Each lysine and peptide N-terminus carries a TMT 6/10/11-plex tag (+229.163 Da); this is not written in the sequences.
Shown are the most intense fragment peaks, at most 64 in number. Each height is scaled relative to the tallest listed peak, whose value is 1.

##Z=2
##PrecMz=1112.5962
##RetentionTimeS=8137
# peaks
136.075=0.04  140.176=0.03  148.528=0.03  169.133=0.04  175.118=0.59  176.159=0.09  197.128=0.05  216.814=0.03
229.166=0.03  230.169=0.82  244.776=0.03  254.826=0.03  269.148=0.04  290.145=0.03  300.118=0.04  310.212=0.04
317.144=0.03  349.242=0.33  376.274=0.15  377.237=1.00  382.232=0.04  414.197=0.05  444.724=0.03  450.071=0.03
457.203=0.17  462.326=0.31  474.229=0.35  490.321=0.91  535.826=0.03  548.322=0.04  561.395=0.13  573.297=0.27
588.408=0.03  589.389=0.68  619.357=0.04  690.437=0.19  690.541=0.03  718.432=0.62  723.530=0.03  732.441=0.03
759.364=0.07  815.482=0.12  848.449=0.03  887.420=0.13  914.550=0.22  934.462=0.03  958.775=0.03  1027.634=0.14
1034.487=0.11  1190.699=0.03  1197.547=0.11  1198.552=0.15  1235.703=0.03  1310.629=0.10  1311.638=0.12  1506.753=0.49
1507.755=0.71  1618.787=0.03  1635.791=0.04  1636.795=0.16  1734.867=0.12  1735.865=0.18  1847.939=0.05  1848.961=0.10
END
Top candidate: FIVEPVIYFGAGEVPSDR, 99%
Formula: C102[13C]4H159N22[15N]O29
Theoretical neutral mass: 2223.1779 Da
Bond coverage: 14 of 17
Measured neutral mass: 2223.178 Da
Residues whose order the peaks leave open: G10-A11, G12-E13, P15-S16
Explained peaks: 175.118 -> y1, 290.145 -> y2, 474.229 -> y4, 573.297 -> y5, 759.364 -> y7, 887.420 -> y9, 1034.487 -> y10, 1197.547 -> y11, 1310.629 -> y12, 1506.753 -> y14, 1635.791 -> y15, 1734.867 -> y16, 1847.939 -> y17, 377.237 -> b1, 490.321 -> b2, 589.389 -> b3, 718.432 -> b4, 815.482 -> b5, 914.550 -> b6, 1027.634 -> b7, 1190.699 -> b8, 457.203 -> y4-NH3, 349.242 -> a1, 462.326 -> a2, 561.395 -> a3, 690.437 -> a4, 169.133 -> int(PV-CO), 197.128 -> int(PV), 300.118 -> int(PSD), 310.212 -> int(PVI), 136.075 -> immonium Y, 230.169 -> whole tag, 1198.552 -> y11 isotope, 1311.638 -> y12 isotope, 1507.755 -> y14 isotope, 1735.865 -> y16 isotope

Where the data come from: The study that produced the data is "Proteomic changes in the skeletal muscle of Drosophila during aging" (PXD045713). Source species: Drosophila melanogaster. Conditions of this sample: run type: fraction series; strain: w1118; material: thorax (skeletal muscle), male; mixed conditions: age 1 week and 8 weeks; fraction: 4. For digestion, trypsin was used. The instrument was Orbitrap Fusion, and the fragmentation method was HCD.